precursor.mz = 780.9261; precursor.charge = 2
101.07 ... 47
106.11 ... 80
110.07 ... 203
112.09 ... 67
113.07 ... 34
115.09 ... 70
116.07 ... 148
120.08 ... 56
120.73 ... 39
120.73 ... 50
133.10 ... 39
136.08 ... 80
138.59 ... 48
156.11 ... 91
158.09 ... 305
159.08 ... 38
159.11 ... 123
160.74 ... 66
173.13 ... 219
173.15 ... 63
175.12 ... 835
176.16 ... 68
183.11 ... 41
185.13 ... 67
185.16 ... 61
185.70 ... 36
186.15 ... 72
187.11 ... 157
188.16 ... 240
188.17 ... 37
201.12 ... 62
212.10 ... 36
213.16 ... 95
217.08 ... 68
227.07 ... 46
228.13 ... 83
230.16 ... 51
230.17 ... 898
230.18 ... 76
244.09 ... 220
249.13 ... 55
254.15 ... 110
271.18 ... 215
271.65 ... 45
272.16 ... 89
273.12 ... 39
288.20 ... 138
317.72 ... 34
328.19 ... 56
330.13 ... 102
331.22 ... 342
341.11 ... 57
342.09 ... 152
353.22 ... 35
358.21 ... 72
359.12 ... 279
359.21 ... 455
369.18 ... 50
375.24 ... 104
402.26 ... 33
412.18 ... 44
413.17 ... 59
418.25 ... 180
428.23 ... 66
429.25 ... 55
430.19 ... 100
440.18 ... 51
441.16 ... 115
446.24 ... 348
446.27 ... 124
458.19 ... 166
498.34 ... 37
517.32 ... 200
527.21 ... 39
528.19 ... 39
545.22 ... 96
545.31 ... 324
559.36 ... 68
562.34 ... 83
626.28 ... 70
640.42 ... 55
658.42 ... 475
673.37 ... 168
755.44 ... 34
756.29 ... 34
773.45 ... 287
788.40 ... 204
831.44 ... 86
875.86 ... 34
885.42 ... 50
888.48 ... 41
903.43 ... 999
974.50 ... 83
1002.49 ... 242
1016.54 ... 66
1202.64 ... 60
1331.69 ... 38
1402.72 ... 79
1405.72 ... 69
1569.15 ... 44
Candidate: [TMT6plex]-ESVQDDVIASLR, near certain, 99%
Cleavages seen: 11 of 11 | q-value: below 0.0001 | Protein's organism: Drosophila melanogaster
Annotated peaks:
175.12 → y1 +R
288.20 → y2 +L
375.24 → y3 +S
446.27 → y4 +A
559.36 → y5 +I
658.42 → y6 +V
773.45 → y7 +D
888.48 → y8 +D
1016.54 → y9 +Q
1202.64 → y11 +SV
359.21 → b1 +[TMT6plex]-E
446.24 → b2 +S
545.31 → b3 +V
673.37 → b4 +Q
788.40 → b5 +D
903.43 → b6 +D
1002.49 → b7 +V
158.09 → y1-NH3
271.18 → y2-NH3
358.21 → y3-NH3
429.25 → y4-NH3
640.42 → y6-H2O
755.44 → y7-H2O
428.23 → b2-H2O
885.42 → b6-H2O
331.22 → a1
418.25 → a2
517.32 → a3
974.50 → a7
159.08 → int. AS
159.11 → int. SV-CO
173.13 → int. SL-CO
183.11 → int. SL-H2O
185.13 → int. IA
185.16 → int. VI-CO
187.11 → int. SV
201.12 → int. SL
213.16 → int. VI
228.13 → int. VQ
244.09 → int. QD
254.15 → int. IAS-H2O
272.16 → int. IAS
328.19 → int. DVI
330.13 → int. DDV
359.12 → int. QDD
430.19 → int. SVQD
458.19 → int. VQDD
101.07 → imm Q
112.09 → imm R-NH3
230.17 → intact tag

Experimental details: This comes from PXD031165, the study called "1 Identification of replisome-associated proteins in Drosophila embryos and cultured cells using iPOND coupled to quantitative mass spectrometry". Source species: Drosophila melanogaster. Experimental condition: material: whole embryos; time: 3-5 h after egg laying (post-MZT); extract: iPOND streptavidin pull-down of EdU-labelled nascent chromatin; multiplexed conditions: EdU pulse and thymidine chase replicates. Proteins were digested with trypsin. Note that fragmentation was by HCD.